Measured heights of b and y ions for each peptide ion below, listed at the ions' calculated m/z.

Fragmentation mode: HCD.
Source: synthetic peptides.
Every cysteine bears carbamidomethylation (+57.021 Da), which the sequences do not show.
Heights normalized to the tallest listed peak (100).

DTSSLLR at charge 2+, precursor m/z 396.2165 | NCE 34
175.119 59 y1;
217.082 11 b2;
288.203 23 y2;
401.287 20 y3;
488.319 59 y4;
575.351 100 y5;
676.399 3 y6

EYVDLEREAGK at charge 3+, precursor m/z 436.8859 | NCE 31
147.113 60 y1;
204.134 12 y2;
275.171 11 y3;
280.661 4 y5^2;
293.113 12 b2;
345.182 13 y6^2;
401.725 60 y7^2;
453.222 1 b7^2;
459.238 100 y8^2;
507.209 5 b4;
508.772 45 y9^2;
560.315 11 y5;
590.304 8 y10^2;
689.358 35 y6;
802.442 6 y7;
905.436 1 b7;
917.469 6 y8

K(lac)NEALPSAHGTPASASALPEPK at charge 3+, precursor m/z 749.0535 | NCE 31
147.113 100 y1;
244.166 30 y2;
258.127 1 b4^2;
292.176 1 y5^2;
315.166 15 b2;
442.230 10 b8^2;
444.209 16 b3;
470.261 39 y4;
515.246 10 b4;
583.345 3 y5;
589.794 1 b11^2;
613.325 9 y13^2;
681.854 7 y14^2;
717.355 7 b14^2;
741.414 1 y7;
796.389 2 b16^2;
809.415 33 y17^2;
812.415 11 b7;
831.908 3 b17^2;
865.957 15 y18^2;
883.452 60 b8;
899.483 3 y9;
901.476 13 y19^2;
965.997 15 y20^2;
970.520 1 y10;
1001.497 4 b20^2;
1020.511 1 b9;
1023.019 5 y21^2;
1067.573 19 y11;
1168.621 1 y12;
1178.580 2 b11;
1225.642 5 y13;
1362.701 1 y14;
1662.808 2 b17

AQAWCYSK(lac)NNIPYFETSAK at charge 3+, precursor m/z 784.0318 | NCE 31
136.074 7 immonium Y;
147.113 4 y1;
200.103 40 b2;
218.150 4 y2;
271.140 29 b3;
305.182 5 y3;
406.230 10 y4;
423.206 1 y7^2;
457.219 10 b4;
471.732 15 y8^2;
528.274 1 y9^2;
534.234 1 b8^2;
535.272 10 y5;
682.341 17 y6;
742.375 1 y12^2;
845.404 14 y7;
942.457 100 y8;
1023.457 1 b16^2;
1040.478 1 y16^2;
1055.541 5 y9;
1075.996 2 y17^2;
1169.584 1 y10;
1283.627 1 y11;
1570.775 1 y13;
1733.838 1 y14

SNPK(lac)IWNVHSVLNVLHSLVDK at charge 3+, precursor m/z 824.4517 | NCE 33
147.113 10 y1;
202.082 24 b2;
262.140 7 y2;
299.135 2 b3;
349.695 1 y6^2;
361.208 6 y3;
474.292 3 y4;
499.251 100 b4;
561.324 12 y5;
569.335 2 y10^2;
662.385 2 y12^2;
698.383 14 y6;
730.915 12 y13^2;
811.467 14 y7;
837.470 3 y15^2;
910.536 5 y8;
930.510 17 y16^2;
987.052 12 y17^2;
1024.579 11 y9;
1087.110 5 y18^2;
1135.636 13 y19^2;
1137.663 12 y10;
1236.731 10 y11;
1323.763 15 y12;
1460.822 14 y13;
1673.933 2 y15

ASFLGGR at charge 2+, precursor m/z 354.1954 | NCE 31
159.076 29 b2;
175.119 20 y1;
201.627 1 y4^2;
232.140 1 y2;
275.161 14 y5^2;
289.162 36 y3;
306.145 4 b3;
318.677 3 y6^2;
402.246 79 y4;
419.229 1 b4;
549.314 100 y5;
636.346 36 y6

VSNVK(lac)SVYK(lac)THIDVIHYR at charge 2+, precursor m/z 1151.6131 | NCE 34
175.119 97 y1;
301.151 100 b3;
338.182 44 y2;
400.219 25 b4;
475.241 42 y3;
588.325 42 y4;
600.335 20 b5;
687.394 89 y5;
802.421 61 y6;
1052.564 75 y8;
1153.611 96 y9;
1353.727 42 y10;
1516.791 94 y11;
1615.833 61 b13;
1615.859 61 y12;
1702.891 59 y13;
1903.007 50 y14

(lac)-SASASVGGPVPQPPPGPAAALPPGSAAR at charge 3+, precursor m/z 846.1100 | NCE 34
175.119 68 y1;
328.180 6 y7^2;
616.841 18 y14^2;
655.352 59 y7;
665.367 68 y15^2;
713.894 100 y16^2;
839.473 13 y9;
910.510 8 y10;
981.531 8 y22^2;
981.548 8 y11;
1078.600 10 y12;
1232.675 30 y14;
1329.727 24 y15;
1426.780 22 y16;
1651.891 11 y18

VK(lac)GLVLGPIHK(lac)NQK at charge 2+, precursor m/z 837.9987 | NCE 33
147.113 10 y1;
300.192 49 b2;
357.213 79 b3;
389.214 14 y3;
470.297 50 b4;
497.277 4 y8^2;
553.819 6 y9^2;
569.366 13 b5;
589.330 26 y4;
603.354 4 y10^2;
682.450 5 b6;
688.406 4 y12^2;
726.389 36 y5;
788.464 11 y13^2;
936.526 36 y7;
993.548 100 y8;
1106.632 82 y9;
1205.700 36 y10;
1318.784 8 y11;
1375.806 59 y12

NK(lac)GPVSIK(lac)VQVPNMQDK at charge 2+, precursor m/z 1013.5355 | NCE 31
147.113 58 y1;
262.140 17 y2;
315.166 68 b2;
372.188 14 b3;
390.198 6 y3;
480.234 9 y8^2;
521.239 3 y4;
568.309 23 b5;
635.282 8 y5;
686.369 8 y11^2;
732.334 100 y6;
768.425 9 b7;
779.419 4 y13^2;
831.403 25 y7;
956.514 9 y16^2;
959.461 10 y8;
1058.530 42 y9;
1067.609 6 b9;
1195.668 6 b10;
1258.646 22 y10;
1294.737 12 b11;
1371.730 6 y11;
1458.762 28 y12;
1505.832 5 b13;
1711.905 8 y15

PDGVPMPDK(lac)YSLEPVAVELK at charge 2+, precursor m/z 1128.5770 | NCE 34
147.113 15 y1;
213.087 32 b2;
260.197 23 y2;
270.108 100 b3;
369.177 38 b4;
389.239 15 y3;
466.230 10 b5;
488.308 15 y4;
559.345 20 y5;
597.270 11 b6;
755.466 70 y7;
809.350 2 b8;
830.446 13 y14^2;
884.509 15 y8;
895.966 2 y15^2;
944.492 5 y16^2;
997.593 10 y9;
1009.466 3 b9;
1084.625 30 y10;
1247.688 18 y11;
1372.645 2 b12;
1447.804 8 y12;
1501.688 6 b13;
1562.831 3 y13;
1659.884 25 y14;
1790.924 2 y15;
1887.977 11 y16

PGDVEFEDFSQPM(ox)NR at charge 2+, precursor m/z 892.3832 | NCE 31
155.081 17 b2;
175.119 35 y1;
270.108 100 b3;
289.162 5 y2;
369.177 40 b4;
436.197 5 y3;
448.208 5 y7^2;
498.219 33 b5;
533.250 51 y4;
645.288 11 b6;
661.309 8 y5;
748.341 19 y6;
815.346 5 y13^2;
889.357 12 b8;
895.409 17 y7;
1010.436 16 y8;
1123.458 1 b10;
1139.479 19 y9;
1251.516 4 b11;
1286.547 28 y10;
1415.590 5 y11;
1686.706 1 y14